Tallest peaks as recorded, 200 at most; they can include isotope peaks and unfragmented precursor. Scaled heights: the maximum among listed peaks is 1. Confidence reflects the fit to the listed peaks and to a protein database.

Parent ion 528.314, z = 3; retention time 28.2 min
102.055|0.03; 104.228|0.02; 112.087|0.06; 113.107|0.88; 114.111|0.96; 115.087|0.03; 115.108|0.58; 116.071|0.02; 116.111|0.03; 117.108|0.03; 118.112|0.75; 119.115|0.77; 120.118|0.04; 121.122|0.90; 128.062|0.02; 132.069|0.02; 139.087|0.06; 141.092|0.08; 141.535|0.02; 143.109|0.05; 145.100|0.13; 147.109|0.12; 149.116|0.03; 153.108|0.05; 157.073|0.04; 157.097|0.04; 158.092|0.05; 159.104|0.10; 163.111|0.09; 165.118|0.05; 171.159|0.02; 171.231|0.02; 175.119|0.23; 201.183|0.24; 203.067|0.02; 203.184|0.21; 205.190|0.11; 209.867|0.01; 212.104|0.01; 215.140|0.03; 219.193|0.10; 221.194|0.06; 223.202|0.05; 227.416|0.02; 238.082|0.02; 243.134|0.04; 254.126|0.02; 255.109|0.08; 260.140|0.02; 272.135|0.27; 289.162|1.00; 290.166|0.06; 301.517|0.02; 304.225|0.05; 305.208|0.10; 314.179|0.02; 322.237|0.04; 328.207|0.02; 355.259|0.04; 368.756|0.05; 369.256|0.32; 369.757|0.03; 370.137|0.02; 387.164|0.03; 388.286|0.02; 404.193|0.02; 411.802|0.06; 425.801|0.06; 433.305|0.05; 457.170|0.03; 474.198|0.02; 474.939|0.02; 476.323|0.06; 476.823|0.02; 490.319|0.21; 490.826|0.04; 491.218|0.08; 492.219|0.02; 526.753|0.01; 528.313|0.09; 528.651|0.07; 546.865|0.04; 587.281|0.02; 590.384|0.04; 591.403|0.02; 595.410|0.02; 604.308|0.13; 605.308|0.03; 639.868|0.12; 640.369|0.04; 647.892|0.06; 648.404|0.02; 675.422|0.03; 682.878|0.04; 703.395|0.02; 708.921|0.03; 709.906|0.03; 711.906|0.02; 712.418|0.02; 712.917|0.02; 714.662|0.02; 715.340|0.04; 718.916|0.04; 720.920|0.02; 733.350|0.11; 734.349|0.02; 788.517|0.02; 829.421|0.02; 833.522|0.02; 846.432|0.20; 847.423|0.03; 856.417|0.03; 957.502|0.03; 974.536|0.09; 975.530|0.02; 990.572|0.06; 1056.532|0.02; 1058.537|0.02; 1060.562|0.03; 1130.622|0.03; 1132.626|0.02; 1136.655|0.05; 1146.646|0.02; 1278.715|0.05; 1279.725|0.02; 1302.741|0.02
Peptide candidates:
1. [iTRAQ8plex]-K[iTRAQ8plex]LELSDNR (99%)
Modified residues: an iTRAQ 8-plex tag on the N-terminus and an iTRAQ 8-plex tag on K1
Calculated monoisotopic mass: 1581.9300 Da
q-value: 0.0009
Stretches of unproven order: none
Ion assignments: immonium E at 102.06, immonium R-NH3 at 112.09, tag reporter at 113.11, tag reporter at 114.11, tag reporter at 115.11, tag reporter at 116.11, tag reporter at 117.11, tag reporter at 118.11, tag reporter at 119.12, tag reporter at 120.12, tag reporter at 121.12, y(1)-NH3 at 158.09, y(1) at 175.12, int SD at 203.07, int LE-CO at 215.14, int LE at 243.13, y(2)-NH3 at 272.14, y(2) at 289.16, y(2) isotope at 290.17, b(1) 2+ at 369.26, b(1) 2+ isotope at 369.76, y(3)-NH3 at 387.16, y(3) at 404.19, b(2) 2+ at 425.80, y(4)-NH3 at 474.20, b(3) 2+ at 490.32, b(3) 2+ isotope at 490.83, y(4) at 491.22, y(4) isotope at 492.22, b(4) 2+ at 546.87, y(5)-NH3 at 587.28, b(5) 2+ at 590.38, y(5) at 604.31, y(5) isotope at 605.31, b(6) 2+ at 647.89, y(6)-H2O at 715.34, y(6) at 733.35, y(6) isotope at 734.35, y(7)-NH3 at 829.42, y(7) at 846.43

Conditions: Origin (species): Capra hircus. Recorded for this sample: strain: Anhui white goat; material: ovary; itraq mix: prepubertal and pubertal ovaries. Peptides were produced with trypsin as the protease. The instrument in this experiment was Q Exactive HF.